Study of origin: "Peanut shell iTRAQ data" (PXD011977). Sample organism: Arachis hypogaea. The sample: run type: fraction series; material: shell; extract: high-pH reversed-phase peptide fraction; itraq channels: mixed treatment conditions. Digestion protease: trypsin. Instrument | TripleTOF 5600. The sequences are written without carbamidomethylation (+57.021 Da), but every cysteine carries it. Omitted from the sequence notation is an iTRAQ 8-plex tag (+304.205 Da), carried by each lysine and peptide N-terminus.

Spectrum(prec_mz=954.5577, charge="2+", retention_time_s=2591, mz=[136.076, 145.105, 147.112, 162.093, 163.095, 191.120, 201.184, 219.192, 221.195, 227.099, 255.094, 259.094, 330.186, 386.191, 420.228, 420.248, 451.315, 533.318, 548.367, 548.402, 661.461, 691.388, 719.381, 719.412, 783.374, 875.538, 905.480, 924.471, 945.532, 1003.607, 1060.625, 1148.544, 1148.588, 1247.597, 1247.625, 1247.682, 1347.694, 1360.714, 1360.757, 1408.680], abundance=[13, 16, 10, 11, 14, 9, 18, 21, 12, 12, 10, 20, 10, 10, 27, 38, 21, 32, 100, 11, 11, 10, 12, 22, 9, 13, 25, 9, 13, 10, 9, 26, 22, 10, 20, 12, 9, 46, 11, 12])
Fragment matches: 420.25 [b1], 451.32 [y1], 533.32 [b2], 548.37 [y2], 661.46 [y3], 719.41 [b3], 875.54 [y5], 905.48 [b4], 945.53 [precursor-H2O^2+], 1003.61 [y6], 1148.59 [b6], 1247.63 [b7], 1360.71 [b8]
Leading candidate: DIWWQDVIPK
Est. probability: 99%
Runners-up: n/a
Backbone bonds with an ion: 9 of 9
Measured neutral mass: 1907.101 Da